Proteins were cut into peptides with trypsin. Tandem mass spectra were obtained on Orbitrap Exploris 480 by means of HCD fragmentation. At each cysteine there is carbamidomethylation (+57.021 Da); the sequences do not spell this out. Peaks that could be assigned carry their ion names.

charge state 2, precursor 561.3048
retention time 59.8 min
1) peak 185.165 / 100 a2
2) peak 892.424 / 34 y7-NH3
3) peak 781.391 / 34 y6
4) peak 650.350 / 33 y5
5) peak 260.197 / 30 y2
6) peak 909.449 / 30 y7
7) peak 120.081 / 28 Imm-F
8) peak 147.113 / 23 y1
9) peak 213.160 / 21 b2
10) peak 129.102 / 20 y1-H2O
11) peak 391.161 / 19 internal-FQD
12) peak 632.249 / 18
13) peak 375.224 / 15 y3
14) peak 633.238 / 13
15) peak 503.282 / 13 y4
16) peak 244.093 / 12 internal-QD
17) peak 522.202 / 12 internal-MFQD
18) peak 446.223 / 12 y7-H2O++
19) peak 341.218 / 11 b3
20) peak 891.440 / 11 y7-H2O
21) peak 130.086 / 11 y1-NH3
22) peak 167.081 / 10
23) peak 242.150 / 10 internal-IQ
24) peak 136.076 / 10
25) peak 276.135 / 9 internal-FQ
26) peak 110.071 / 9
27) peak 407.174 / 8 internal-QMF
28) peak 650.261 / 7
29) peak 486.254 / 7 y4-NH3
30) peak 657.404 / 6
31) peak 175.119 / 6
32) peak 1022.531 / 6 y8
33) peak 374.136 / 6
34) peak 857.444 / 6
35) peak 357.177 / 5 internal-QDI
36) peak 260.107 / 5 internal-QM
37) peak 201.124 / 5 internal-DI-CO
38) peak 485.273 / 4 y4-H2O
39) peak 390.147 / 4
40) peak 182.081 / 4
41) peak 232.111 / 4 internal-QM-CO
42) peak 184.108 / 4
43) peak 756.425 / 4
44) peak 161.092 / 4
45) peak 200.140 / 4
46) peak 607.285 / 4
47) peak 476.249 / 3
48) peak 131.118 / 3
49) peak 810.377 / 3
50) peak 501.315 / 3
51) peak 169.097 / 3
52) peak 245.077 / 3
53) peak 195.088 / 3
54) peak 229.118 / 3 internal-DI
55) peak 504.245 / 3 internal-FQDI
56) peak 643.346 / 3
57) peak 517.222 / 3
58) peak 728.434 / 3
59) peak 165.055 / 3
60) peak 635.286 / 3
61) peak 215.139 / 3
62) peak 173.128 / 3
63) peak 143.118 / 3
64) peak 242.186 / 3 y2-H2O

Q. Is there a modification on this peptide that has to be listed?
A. No modification to report.

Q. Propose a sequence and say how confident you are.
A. VIQMFQDIK (99%)

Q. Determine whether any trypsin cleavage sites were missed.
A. No missed cleavages.